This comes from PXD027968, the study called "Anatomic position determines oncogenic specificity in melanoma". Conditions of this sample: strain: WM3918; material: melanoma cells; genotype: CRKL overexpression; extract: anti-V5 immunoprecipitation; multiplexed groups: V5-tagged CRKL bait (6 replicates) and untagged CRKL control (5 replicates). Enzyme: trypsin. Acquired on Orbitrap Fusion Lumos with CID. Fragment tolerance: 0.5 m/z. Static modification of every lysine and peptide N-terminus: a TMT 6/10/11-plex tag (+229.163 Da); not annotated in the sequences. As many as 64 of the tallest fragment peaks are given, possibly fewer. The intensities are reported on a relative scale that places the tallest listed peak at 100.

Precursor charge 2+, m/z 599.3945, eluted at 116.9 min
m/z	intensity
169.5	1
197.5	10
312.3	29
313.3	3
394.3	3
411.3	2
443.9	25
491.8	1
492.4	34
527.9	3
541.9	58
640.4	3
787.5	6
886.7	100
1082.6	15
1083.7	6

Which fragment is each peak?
{"312.3": "y3", "411.3": "y4", "640.4": "b4", "787.5": "b5", "886.7": "b6", "1082.6": "b8", "1083.7": "b8 iso1"}

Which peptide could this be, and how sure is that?
AIIIFVPVP [very strong, 99%]